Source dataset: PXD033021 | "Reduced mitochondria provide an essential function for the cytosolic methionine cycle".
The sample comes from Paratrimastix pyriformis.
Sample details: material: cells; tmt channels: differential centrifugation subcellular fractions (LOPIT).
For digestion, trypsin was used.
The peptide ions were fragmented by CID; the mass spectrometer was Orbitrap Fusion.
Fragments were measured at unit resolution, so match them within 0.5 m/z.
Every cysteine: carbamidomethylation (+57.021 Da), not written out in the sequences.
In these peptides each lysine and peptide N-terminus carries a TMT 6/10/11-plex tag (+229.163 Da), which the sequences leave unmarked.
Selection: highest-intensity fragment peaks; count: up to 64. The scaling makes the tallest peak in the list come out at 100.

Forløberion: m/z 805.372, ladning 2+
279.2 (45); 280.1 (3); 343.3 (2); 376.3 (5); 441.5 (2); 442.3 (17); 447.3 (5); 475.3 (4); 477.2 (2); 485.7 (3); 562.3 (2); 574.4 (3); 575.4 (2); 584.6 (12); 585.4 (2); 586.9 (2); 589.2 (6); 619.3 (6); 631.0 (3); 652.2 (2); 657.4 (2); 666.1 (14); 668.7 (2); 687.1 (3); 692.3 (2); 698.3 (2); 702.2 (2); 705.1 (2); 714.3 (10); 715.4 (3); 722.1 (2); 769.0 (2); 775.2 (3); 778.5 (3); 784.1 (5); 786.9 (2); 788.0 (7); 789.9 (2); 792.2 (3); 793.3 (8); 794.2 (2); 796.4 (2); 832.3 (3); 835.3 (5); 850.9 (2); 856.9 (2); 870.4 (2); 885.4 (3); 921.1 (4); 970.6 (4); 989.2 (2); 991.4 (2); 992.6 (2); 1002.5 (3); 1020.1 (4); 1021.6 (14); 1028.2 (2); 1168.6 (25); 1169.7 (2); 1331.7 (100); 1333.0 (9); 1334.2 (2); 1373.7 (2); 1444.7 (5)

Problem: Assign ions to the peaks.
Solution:
m/z 279.2: y2
m/z 442.3: y3
m/z 832.3: y6
m/z 447.3: b2
m/z 778.5: b5
m/z 1021.6: b7
m/z 1168.6: b8
m/z 1331.7: b9
m/z 796.4: prec-H2O²⁺
m/z 1169.7: b8 iso1

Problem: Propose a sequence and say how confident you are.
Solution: {"GCPSFGWFYPY": "near certain, 99%"}

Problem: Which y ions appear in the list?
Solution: y2, y3 and y6.

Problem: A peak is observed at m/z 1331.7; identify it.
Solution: Peak at m/z 1331.7, assigned b9: the first 9 residues (GCPSFGWFY), charge 1+.

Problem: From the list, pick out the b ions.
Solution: b2, b5, b7, b8 and b9.

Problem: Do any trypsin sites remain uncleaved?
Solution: Missed sites: 0.